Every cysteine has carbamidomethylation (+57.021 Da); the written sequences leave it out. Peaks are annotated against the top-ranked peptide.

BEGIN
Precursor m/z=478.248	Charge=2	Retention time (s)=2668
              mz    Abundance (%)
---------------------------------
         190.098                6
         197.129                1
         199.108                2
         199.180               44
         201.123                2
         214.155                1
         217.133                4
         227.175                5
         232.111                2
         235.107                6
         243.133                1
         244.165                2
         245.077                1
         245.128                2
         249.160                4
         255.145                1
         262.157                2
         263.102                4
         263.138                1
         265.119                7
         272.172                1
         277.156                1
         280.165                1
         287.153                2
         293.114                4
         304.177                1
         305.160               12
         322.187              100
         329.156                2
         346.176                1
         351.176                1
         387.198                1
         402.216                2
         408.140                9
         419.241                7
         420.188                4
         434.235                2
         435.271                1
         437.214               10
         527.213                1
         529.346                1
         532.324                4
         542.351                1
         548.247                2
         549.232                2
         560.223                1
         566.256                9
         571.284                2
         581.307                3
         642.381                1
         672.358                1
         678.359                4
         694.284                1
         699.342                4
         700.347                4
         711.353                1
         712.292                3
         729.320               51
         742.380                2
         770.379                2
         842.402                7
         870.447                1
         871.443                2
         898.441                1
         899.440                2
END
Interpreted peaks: 322.187 [y2 +FR]; 437.214 [y3 +D]; 566.256 [y4 +E]; 729.320 [y5 +Y]; 842.402 [y6 +I]; 227.175 [b2 +LI]; 304.177 [y2-18]; 305.160 [y2-17]; 420.188 [y3-17]; 548.247 [y4-18]; 549.232 [y4-17]; 712.292 [y5-17]; 199.180 [a2]; 235.107 [int. DF-28]; 245.077 [int. ED]; 249.160 [int. IY-28]; 263.102 [int. DF]; 265.119 [int. YE-28]; 277.156 [int. IY]; 293.114 [int. YE]; 408.140 [int. YED]
Potential peptides:
1. LIYEDFR, almost certain, 99%
Mods: none
Elemental formula: C45H66N10O13
Intensity explained: 76%
Taxon: Leishmania mexicana
Observed mass: 954.481 Da

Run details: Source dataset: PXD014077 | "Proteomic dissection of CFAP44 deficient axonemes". The sample comes from Leishmania mexicana MHOM/GT/2001/U1103. Sample conditions: strain: MHOM/GT/2001/U1103 Cas9 T7; material: flagellar skeletons (axonemes) of promastigotes; genotype: parental (Cas9 T7); extract: detergent- and salt-insoluble flagellar skeleton fraction. Protease used: trypsin. Instrument = Q Exactive; fragmentation = HCD.